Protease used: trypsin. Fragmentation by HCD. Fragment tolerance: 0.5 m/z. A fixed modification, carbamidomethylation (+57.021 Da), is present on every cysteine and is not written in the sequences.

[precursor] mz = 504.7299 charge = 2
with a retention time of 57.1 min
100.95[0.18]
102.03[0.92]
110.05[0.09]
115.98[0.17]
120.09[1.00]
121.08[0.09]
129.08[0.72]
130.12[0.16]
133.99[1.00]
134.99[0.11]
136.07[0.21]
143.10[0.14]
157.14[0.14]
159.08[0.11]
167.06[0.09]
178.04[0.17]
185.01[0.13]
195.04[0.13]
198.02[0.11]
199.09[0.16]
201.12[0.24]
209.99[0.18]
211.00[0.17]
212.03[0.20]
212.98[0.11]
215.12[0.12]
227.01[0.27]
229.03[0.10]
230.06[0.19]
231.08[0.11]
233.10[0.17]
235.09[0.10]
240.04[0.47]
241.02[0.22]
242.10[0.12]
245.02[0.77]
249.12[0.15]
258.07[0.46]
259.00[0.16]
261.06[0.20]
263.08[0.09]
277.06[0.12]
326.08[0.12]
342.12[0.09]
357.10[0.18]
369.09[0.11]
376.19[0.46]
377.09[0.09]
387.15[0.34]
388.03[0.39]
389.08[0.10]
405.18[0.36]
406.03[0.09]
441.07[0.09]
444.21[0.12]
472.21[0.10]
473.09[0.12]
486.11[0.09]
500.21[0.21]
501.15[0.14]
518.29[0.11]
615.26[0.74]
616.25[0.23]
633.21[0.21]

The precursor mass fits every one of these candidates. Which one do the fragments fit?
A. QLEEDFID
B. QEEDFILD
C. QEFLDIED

Final answer: C, QEFLDIED. Matched b and y ions stand at 4 for A, 3 for B and 7 for C.

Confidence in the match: secure
Peak labels: 100.95 [a1], 115.98 [y1-H2O], 120.09 [immonium F], 133.99 [y1], 230.06 [a2], 240.04 [b2-H2O], 258.07 [b2], 263.08 [y2], 376.19 [y3], 387.15 [b3-H2O], 388.03 [b3-NH3], 389.08 [b3-NH3 isotope], 405.18 [b3], 406.03 [b3 isotope], 500.21 [b4-H2O], 518.29 [b4], 615.26 [b5-H2O], 633.21 [b5]